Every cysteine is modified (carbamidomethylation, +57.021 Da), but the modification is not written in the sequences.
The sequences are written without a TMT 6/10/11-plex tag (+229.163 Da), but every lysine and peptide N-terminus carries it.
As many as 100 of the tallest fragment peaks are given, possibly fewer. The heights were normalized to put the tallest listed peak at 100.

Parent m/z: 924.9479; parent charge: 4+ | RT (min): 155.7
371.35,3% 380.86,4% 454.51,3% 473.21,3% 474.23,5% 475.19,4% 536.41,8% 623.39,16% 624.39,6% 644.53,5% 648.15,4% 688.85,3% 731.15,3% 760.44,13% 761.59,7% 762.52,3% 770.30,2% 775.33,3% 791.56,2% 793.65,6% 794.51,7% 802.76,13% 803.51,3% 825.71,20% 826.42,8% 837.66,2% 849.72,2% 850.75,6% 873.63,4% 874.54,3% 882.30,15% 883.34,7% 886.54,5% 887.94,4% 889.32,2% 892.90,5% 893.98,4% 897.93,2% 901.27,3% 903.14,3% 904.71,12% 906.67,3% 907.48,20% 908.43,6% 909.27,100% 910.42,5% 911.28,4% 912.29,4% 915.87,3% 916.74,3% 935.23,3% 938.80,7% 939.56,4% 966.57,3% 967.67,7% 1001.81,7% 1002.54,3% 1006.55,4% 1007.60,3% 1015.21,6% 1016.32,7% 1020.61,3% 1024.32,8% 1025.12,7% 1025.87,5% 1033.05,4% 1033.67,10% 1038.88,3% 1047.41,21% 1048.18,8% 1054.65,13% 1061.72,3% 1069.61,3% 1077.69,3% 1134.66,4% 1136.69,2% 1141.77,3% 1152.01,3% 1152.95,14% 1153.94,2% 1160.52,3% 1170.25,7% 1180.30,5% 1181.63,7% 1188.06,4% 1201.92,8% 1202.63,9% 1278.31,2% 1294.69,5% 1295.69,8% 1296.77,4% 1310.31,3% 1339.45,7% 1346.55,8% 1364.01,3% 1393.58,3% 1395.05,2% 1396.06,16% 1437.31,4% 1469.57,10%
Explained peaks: 536.41 is y2, 623.39 is y3, 624.39 is y3 isotope, 760.44 is y4, 761.59 is y4 isotope, 794.51 is b4, 802.76 is y12++, 825.71 is b12++, 882.30 is b13++ or y13++, 907.48 is y5, 908.43 is y5 isotope, 1002.54 is b6-H2O, 1006.55 is y6, 1007.60 is y6 isotope, 1020.61 is b6, 1047.41 is b16++, 1077.69 is y7, 1134.66 is y8, 1201.92 is b19++, 1294.69 is y9
Peptide: CM(ox)TRPEPGISCDLIGCPLVCGAVFHSCK via the M+1 peak, good, 90%
Calculated mass: 3694.7626 Da
Bond coverage: 12 of 27
From protein: F-box only protein 30 (FBXO30, Q8TB52)
Protein's organism: Homo sapiens
Neutral mass: 3695.762 Da (M+1 peak)
Order not fixed by the main ion series: C1-R4, P5-E6, P7-D12, L13-C16, P17-V19, C27-K28

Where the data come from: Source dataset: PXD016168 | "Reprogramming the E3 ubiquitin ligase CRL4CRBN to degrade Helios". Taxonomy: Homo sapiens. Proteolysis: trypsin. Acquisition: CID on Orbitrap Fusion Lumos. MS2 resolution: low (0.5 m/z tolerance).